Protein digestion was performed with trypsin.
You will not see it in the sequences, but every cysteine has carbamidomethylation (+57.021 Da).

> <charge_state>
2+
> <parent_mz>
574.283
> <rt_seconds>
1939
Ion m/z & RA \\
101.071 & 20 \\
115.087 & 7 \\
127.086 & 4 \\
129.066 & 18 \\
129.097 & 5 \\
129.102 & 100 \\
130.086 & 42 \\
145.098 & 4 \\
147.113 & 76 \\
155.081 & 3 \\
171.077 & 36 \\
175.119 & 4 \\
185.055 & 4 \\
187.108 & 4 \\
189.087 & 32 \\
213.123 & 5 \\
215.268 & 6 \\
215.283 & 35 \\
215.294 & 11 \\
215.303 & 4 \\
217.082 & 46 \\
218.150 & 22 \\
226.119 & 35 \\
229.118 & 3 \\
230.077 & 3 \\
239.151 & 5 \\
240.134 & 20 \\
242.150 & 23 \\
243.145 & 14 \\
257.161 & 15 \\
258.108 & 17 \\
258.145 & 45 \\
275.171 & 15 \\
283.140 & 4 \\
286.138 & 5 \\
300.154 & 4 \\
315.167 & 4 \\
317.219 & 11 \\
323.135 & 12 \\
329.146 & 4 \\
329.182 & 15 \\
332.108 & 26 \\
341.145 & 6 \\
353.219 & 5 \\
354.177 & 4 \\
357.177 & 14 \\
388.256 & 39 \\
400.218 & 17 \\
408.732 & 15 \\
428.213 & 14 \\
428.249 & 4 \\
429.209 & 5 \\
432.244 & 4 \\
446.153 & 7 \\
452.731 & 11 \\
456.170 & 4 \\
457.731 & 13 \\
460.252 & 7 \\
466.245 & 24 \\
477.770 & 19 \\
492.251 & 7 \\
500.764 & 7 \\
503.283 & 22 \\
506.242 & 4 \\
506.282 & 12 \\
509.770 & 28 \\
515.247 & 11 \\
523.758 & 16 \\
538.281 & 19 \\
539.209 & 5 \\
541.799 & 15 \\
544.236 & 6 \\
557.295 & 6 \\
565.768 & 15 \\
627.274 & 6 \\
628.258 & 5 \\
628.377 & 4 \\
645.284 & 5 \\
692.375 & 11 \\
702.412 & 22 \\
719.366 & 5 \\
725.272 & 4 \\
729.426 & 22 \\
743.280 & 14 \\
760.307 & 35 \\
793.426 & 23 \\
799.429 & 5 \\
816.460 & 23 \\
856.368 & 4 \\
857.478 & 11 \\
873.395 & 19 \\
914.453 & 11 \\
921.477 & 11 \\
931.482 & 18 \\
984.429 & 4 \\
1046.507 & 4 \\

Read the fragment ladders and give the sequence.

The 2+ precursor ion, m/z 574.283, has neutral mass 1146.551 Da.

The y ladder begins at 19.018 (water plus a proton) and is read from the C-terminus:
y1 147.113: +128.095 = K
y2 275.171: +128.058 = Q
y3 388.256: +113.085 = L/I
y4 503.283: +115.027 = D
y6 702.412: +199.129 = a gap (could be A + K, in either order)
y7 816.460: +114.048 = N
y8 931.482: +115.022 = D
y9 1046.507: +115.025 = D
The whole peptide (MH+) lies 101.05 above the last y ion, matching T

b ladder (N-terminus first), start = proton (1.007):
b2 217.082: +216.075 = a gap (could be D + T, or E + S, in either order)
b3 332.108: +115.026 = D
b4 446.153: +114.045 = N
b6 645.284: +199.131 = a gap (could be A + K, in either order)
b7 760.307: +115.023 = D
b8 873.395: +113.088 = L/I
Step from the final b ion to the whole peptide (MH+ - H2O): 256.15 = a gap (could be K + Q, in either order)

Sequence with mass gaps: TDDN<199.131>DLQK. Any L could be I.

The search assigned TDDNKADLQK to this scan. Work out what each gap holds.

- KA: calculated 199.132, observed 199.131
Calculated mass 1146.552 Da; observed 1146.551 Da.

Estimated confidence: firm
Peak assignments: {"101.071": "imm Q", "129.102": "y(1)-18", "130.086": "y(1)-17", "147.113": "y(1)", "189.087": "a(2)", "217.082": "b(2)", "229.118": "DL internal", "230.077": "DN internal", "242.150": "LQ internal", "243.145": "NK internal", "257.161": "y(2)-18", "258.145": "y(2)-17", "275.171": "y(2)", "300.154": "ADL internal", "315.167": "KAD internal", "332.108": "b(3)", "357.177": "DLQ internal", "388.256": "y(3)", "400.218": "y(7)-17(2+)", "408.732": "y(7)(2+)", "428.213": "ADLQ internal", "428.249": "KADL internal", "429.209": "DNKA internal", "446.153": "b(4)", "457.731": "y(8)-17(2+)", "466.245": "y(8)(2+)", "503.283": "y(4)", "515.247": "y(9)-17(2+)", "523.758": "y(9)(2+)", "557.295": "y(5)-17", "565.768": "p-17(2+)", "627.274": "b(6)-18", "628.258": "b(6)-17", "645.284": "b(6)", "702.412": "y(6)", "743.280": "b(7)-17", "760.307": "b(7)", "799.429": "y(7)-17", "816.460": "y(7)", "856.368": "b(8)-17", "873.395": "b(8)", "914.453": "y(8)-17", "931.482": "y(8)", "984.429": "b(9)-17", "1046.507": "y(9)"}